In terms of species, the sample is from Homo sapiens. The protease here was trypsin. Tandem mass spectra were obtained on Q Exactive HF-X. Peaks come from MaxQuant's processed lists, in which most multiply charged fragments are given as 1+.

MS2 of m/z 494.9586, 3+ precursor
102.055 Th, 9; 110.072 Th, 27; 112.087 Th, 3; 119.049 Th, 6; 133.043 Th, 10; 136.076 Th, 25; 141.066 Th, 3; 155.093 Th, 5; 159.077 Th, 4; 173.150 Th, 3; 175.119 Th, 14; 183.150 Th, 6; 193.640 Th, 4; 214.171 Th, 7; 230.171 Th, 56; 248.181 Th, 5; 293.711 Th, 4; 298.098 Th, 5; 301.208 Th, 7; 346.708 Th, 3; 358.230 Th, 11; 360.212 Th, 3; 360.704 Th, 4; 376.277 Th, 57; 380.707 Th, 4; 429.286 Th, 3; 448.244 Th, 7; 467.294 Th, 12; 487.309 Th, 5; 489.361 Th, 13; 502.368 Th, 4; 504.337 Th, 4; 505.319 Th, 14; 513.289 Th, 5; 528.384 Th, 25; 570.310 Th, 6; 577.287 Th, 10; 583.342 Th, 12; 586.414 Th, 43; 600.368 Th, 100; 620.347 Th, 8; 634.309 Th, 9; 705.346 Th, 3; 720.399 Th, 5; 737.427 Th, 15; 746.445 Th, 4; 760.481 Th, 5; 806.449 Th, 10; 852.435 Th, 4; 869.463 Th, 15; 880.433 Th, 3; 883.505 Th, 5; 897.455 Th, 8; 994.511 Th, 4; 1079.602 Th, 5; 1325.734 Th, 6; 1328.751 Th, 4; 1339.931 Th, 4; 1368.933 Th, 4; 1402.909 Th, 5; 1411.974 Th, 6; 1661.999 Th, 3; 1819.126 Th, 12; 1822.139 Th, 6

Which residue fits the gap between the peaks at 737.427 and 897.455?
Delta = 160.028; match: cysteine (C) with carbamidomethylation (residue mass 160.031).

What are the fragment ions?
{"y1+ +K[+229.1629]": 376.277, "y2+ +I": 489.361, "y3+ +P": 586.414, "y3++": 293.711, "y4+ +C[+57.0215]": 746.445, "y5+ +H": 883.505, "b1++ +[+229.1629]-R": 193.640, "b3+ +VD": 600.368, "b4+ +H": 737.427, "b5+ +C[+57.0215]": 897.455, "b6+ +P": 994.511, "b3-NH3+": 583.342, "b4-NH3+": 720.399, "b4-H2O++": 360.212, "b4-NH3++": 360.704, "b5-NH3+": 880.433, "a5+": 869.463, "int(HC[+57.0215])": 298.098, "imm H": 110.072, "imm R-NH3": 112.087, "imm C(cam)": 133.043, "cleaved tag": 230.171}

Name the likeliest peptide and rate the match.
[+229.1629]-RVDHC[+57.0215]PIK[+229.1629]
Reliability: secure
Alternatives: none